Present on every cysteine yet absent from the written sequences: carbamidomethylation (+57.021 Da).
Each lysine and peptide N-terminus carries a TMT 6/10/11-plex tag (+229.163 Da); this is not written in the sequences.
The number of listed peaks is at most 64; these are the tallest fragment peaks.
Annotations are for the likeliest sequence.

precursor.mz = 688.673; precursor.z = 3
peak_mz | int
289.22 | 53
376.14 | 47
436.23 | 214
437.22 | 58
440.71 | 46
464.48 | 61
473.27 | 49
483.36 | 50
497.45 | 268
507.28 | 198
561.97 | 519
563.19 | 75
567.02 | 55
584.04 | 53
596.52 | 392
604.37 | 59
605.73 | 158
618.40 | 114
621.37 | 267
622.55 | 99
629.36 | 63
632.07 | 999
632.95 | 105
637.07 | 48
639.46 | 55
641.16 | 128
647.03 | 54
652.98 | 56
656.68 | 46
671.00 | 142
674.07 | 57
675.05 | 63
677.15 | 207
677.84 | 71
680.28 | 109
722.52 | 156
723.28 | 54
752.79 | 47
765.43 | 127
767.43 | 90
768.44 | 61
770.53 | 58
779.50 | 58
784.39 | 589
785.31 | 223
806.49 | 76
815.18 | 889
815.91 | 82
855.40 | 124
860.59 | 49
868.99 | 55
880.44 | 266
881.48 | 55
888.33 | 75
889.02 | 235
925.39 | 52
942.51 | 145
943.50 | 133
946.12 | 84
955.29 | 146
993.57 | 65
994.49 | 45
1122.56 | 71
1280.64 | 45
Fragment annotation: 289.22 y2; 436.23 y3; 507.28 y4; 621.37 y5; 784.39 y6; 855.40 y7; 942.51 y8; 618.40 b3; 765.43 b4; 880.44 b5; 993.57 b6; 497.45 b6++; 1122.56 b7; 561.97 b7++; 605.73 b8++; 1280.64 b9; 722.52 b10++; 779.50 b11++; 815.18 b12++; 604.37 y5-NH3; 767.43 y6-NH3; 925.39 y8-NH3; 596.52 b8-H2O++; 632.07 b9-H2O++; 770.53 b11-H2O++; 437.22 y3 isotope; 622.55 y5 isotope; 785.31 y6 isotope; 881.48 b5 isotope; 994.49 b6 isotope
ID: QM[+15.9949]LFDLESAYNAFNR (99%)
PTMs: oxidation on M2
Bond coverage: 11 of 14
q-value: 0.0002
Source protein: Vacuolar protein sorting-associated protein 28 homolog (VPS28, Q9UK41)
Organism: Homo sapiens
Observed mass: 2062.997 Da
Residues whose order the peaks leave open: Q1-L3, N14-R15

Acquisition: This sample is of Homo sapiens origin. For digestion, trypsin was used. Fragmentation was carried out by CID, with Orbitrap Fusion Lumos as the instrument. Fragment masses are of low resolution, good to about 0.5 m/z.